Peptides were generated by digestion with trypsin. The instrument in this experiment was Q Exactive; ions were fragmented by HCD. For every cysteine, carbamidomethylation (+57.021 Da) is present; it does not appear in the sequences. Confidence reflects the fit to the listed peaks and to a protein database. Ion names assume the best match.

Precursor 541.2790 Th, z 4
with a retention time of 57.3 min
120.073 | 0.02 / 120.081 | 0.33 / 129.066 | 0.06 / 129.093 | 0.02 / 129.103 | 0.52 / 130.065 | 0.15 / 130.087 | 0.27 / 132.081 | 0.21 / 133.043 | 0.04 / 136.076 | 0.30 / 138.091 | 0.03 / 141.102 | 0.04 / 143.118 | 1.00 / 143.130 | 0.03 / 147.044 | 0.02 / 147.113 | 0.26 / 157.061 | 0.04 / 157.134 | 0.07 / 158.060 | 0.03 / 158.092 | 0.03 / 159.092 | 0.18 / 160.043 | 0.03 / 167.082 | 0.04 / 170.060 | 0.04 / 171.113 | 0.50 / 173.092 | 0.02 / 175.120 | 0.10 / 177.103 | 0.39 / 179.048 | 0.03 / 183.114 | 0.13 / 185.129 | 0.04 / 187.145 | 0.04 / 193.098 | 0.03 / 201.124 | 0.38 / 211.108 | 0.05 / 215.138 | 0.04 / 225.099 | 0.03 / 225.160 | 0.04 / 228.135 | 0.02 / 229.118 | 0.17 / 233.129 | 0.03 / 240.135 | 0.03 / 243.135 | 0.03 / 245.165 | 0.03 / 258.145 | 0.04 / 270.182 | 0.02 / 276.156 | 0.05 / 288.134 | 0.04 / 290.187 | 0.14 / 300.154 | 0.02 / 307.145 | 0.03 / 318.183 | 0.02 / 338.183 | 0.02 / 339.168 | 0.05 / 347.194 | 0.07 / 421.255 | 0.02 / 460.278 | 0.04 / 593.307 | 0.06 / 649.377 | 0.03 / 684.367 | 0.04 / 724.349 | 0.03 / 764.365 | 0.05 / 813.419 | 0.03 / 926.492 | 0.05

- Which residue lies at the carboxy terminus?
  Residue: lysine (K).

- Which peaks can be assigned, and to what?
  129.103: y1-H2O
130.087: y1-NH3
143.118: a2
147.113: y1
157.134: LA-CO internal
159.092: immonium W
171.113: b2
185.129: LA internal
201.124: VE-CO internal
211.108: VE-H2O internal
215.138: LE-CO internal
225.099: SH internal
229.118: VE internal
243.135: LE internal
258.145: y2-H2O
270.182: b3
276.156: y2
300.154: AVE internal
338.183: SHL internal
347.194: y3
460.278: y4
684.367: y6
813.419: y7
926.492: y8

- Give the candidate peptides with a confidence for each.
  VAVEWDKDHGVLESHLAEK, probability 99%

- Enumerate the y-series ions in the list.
  y1, y2, y3, y4, y6, y7 and y8.

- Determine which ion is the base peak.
  The peak at m/z 143.118 comes from a2, that is, the first 2 residues (VA), charge 1+, minus CO.

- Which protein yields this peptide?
  Soluble calcium-activated nucleotidase 1 (CANT1, Q8WVQ1), residues 143 to 161.

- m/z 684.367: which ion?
  m/z 684.367 is due to y6, that is, the last 6 residues (SHLAEK), charge 1+.